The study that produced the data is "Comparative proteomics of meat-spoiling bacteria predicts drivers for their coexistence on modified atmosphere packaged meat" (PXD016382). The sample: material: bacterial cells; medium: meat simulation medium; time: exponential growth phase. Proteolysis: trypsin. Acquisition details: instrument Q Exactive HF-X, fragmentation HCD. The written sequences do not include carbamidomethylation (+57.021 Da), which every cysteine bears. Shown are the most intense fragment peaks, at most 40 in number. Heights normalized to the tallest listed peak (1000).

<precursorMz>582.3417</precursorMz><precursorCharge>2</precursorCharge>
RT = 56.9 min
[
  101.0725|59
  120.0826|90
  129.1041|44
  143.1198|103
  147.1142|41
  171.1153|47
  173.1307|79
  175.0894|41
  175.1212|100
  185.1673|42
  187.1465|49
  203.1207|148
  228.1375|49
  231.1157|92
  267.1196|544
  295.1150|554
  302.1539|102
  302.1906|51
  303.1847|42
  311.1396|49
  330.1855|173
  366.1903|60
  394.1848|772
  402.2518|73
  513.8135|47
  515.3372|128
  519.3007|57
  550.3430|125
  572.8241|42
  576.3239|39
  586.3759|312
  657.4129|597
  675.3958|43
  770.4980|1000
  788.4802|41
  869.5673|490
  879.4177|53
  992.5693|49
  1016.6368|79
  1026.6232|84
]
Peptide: M[Oxidation]FVLAALVQR
Confidence: 99%
Formula: C53H90N14O13S; Calculated monoisotopic mass: 1162.6533 Da; Precursor mass error: +13.4 ppm; Share of listed intensity explained: 81%; Observed mass: 1162.669 Da; Order not fixed by the main ion series: none
Explained peaks:
  101.0725 imm(Q)
  120.0826 imm(F)
  175.1212 y1
  228.1375 internal VQ
  231.1157 b2-CH4SO
  267.1196 a2
  295.1150 b2
  303.1847 y2
  330.1855 b3-CH4SO
  366.1903 a3
  394.1848 b3
  402.2518 y3
  515.3372 y4
  550.3430 prec-CH4SO²⁺
  586.3759 y5
  657.4129 y6
  770.4980 y7
  869.5673 y8
  1016.6368 y9